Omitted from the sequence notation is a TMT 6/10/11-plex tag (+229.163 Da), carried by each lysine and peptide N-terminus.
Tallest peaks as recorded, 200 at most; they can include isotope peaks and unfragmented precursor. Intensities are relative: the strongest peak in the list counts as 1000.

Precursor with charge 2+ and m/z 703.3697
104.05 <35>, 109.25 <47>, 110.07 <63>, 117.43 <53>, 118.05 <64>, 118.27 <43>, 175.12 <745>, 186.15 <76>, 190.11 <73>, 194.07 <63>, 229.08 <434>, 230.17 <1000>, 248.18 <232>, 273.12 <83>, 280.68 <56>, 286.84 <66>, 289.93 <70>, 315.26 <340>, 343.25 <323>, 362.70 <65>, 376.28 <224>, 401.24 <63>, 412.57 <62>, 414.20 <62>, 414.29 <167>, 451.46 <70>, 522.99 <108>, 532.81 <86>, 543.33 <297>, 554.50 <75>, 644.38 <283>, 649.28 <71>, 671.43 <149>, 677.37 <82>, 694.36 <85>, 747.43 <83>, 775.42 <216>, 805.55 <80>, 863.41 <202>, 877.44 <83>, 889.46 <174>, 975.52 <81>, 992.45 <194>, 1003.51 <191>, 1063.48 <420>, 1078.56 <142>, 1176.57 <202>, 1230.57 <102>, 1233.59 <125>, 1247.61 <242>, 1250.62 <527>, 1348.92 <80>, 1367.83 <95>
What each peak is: 175.12: y1 +R, 863.41: y7, 992.45: y8 +E, 1063.48: y9 +A, 343.25: b1 +L, 414.29: b2 +A, 543.33: b3 +E, 644.38: b4 +T, 775.42: b5 +M, 889.46: b6 +N, 1003.51: b7 +N, 273.12: y2-NH3, 315.26: a1, 747.43: a5, 975.52: a7, 694.36: prec-H2O^2, 104.05: imm(M), 230.17: whole tag
Candidate peptides:
  LAETMNNIDR (99%)
Theoretical neutral mass: 1404.7234 Da
Backbone bonds with an ion: 8 of 9
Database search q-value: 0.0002
Protein's organism: Canis lupus

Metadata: Taxon: Canis lupus familiaris. Sample conditions: strain: MDCK-II. Proteolysis: trypsin. Instrument for these spectra: Orbitrap Fusion Lumos.